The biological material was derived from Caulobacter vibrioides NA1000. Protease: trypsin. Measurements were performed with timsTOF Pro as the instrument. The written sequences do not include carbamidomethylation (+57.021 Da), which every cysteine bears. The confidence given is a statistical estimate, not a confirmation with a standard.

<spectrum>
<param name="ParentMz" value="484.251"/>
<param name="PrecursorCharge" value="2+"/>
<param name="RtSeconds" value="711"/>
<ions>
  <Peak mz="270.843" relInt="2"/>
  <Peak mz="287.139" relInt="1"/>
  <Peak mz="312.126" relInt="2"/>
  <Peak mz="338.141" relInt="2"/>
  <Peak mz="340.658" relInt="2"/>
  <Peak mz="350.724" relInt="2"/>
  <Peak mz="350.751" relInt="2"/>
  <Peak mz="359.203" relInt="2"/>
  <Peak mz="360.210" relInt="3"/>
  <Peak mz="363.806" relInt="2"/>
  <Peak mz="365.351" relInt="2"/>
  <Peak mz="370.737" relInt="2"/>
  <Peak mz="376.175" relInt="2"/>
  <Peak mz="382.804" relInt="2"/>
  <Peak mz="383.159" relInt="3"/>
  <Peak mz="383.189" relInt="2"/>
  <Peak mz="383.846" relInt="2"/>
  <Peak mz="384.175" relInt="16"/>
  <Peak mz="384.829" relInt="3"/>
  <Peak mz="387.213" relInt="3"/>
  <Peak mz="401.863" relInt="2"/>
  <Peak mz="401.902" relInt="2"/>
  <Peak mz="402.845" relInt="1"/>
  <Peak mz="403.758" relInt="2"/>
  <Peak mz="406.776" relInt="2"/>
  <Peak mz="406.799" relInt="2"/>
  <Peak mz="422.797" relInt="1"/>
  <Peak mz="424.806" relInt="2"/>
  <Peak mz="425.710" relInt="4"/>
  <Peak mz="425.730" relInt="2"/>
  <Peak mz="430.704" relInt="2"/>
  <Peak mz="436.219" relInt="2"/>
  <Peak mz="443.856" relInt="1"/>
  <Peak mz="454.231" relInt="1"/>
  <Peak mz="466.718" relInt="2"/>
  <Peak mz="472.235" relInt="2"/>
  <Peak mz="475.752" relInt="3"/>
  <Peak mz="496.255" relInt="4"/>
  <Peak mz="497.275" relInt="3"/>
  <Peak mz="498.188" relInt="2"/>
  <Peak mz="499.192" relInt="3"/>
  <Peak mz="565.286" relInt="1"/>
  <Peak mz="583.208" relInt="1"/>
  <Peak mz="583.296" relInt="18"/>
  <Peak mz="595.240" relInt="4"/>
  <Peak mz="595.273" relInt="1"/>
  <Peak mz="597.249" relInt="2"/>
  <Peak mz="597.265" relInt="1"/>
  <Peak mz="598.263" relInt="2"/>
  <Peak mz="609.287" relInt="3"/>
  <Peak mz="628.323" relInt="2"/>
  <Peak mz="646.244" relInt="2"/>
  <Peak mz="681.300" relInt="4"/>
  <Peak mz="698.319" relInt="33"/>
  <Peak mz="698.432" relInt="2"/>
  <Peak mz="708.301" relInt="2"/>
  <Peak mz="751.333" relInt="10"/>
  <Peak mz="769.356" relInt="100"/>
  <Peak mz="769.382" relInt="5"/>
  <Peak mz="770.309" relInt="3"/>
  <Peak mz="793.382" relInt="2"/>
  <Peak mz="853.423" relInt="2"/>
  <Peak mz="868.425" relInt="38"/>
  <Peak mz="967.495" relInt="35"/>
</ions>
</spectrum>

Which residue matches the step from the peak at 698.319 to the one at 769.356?
Peak-to-peak difference 71.037; matches alanine (A), residue mass 71.037.

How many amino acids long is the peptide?
9 residues long.

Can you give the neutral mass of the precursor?
First m/z − 1.00728, then × 2: 966.487 Da.

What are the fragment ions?
340.66 y6-H2O++ | 359.20 y3+ | 376.18 y7-H2O++ | 425.71 y8-H2O++ | 454.23 b5-H2O+ | 472.24 b5+ | 565.29 y5-H2O+ | 583.30 y5+ | 698.32 y6+ | 769.36 y7+ | 793.38 b8+ | 868.43 y8+ | 967.50 parent+

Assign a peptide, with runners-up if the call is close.
1. VVADSHSPR: 0.99

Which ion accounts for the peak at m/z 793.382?
The annotation at m/z 793.382 is b8+, which stands for the first 8 residues (VVADSHSP), charge 1+.

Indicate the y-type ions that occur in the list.
y3, y5, y6, y7 and y8.

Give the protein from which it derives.
Small ribosomal subunit protein bS16 (rpsP, B8GVS9), residues 20 to 28.